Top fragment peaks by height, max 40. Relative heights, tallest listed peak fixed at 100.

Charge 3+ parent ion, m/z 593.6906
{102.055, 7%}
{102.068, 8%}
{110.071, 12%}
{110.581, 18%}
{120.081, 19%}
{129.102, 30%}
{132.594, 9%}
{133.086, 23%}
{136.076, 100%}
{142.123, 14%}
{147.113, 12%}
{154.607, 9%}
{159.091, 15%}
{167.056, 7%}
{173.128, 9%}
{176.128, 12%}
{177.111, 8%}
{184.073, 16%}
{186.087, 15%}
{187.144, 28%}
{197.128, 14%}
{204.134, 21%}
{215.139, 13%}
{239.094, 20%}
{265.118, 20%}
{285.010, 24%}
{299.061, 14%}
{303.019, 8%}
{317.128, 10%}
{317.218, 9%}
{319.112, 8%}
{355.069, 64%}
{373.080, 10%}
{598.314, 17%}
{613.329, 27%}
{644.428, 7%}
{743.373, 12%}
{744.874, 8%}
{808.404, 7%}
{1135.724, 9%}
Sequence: LTANMIAGHLLLTLLGK
Conf.: 90%
Runners-up: none close
Bond coverage: 6 of 16 | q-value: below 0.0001 | Protein match: ATP synthase subunit a (atp6, B6E0P6) | Organism: Drosophila melanogaster
Explained peaks: 110.071 H immonium, 129.102 y1-H2O, 147.113 y1, 187.144 a2, 197.128 b2-H2O, 204.134 y2, 215.139 b2, 317.218 y3, 644.428 y6, 1135.724 y11

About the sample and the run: Sample organism: Drosophila melanogaster. The sample was digested using trypsin. Instrument: Q Exactive, HCD.